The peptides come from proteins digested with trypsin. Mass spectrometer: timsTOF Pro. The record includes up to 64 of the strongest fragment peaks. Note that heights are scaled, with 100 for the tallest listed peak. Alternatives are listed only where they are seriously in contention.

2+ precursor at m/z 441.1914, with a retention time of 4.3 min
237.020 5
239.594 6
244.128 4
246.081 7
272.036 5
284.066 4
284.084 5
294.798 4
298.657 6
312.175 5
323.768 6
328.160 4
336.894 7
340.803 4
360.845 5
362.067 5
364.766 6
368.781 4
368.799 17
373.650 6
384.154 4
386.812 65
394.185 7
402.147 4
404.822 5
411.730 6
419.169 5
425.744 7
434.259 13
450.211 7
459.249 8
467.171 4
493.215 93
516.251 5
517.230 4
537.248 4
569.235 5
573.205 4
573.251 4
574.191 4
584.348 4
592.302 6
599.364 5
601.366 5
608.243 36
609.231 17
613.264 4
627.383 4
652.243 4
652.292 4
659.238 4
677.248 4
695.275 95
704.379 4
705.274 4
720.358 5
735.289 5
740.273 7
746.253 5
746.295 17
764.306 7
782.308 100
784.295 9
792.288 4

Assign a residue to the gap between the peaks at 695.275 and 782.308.
Subtraction gives 87.033, which matches the residue mass of serine (S) (87.032).

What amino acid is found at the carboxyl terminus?
Arginine, symbol R.

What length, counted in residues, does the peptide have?
Number of residues: 8.

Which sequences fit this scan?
{"VSSN[Deamidated]GC[Carbamidomethyl]TR": "almost certain, 98%"}

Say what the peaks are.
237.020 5 ?
239.594 6 ?
244.128 4 ?
246.081 7 ?
272.036 5 ?
284.066 4 ?
284.084 5 ?
294.798 4 ?
298.657 6 ?
312.175 5 ?
323.768 6 ?
328.160 4 ?
336.894 7 ?
340.803 4 ?
360.845 5 ?
362.067 5 ?
364.766 6 ?
368.781 4 ?
368.799 17 ?
373.650 6 ?
384.154 4 ?
386.812 65 ?
394.185 7 ?
402.147 4 ?
404.822 5 ?
411.730 6 ?
419.169 5 y3-NH3
425.744 7 ?
434.259 13 ?
450.211 7 ?
459.249 8 ?
467.171 4 ?
493.215 93 y4
516.251 5 ?
517.230 4 ?
537.248 4 ?
569.235 5 ?
573.205 4 ?
573.251 4 ?
574.191 4 ?
584.348 4 ?
592.302 6 ?
599.364 5 ?
601.366 5 ?
608.243 36 y5
609.231 17 ?
613.264 4 ?
627.383 4 ?
652.243 4 ?
652.292 4 ?
659.238 4 ?
677.248 4 ?
695.275 95 y6
704.379 4 ?
705.274 4 ?
720.358 5 ?
735.289 5 ?
740.273 7 ?
746.253 5 ?
746.295 17 ?
764.306 7 y7-H2O
782.308 100 y7
784.295 9 ?
792.288 4 ?

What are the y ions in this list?
y4, y5, y6 and y7.

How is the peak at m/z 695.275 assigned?
The peak at m/z 695.275 belongs to y6, i.e. the last 6 residues (SNGCTR), charge 1+.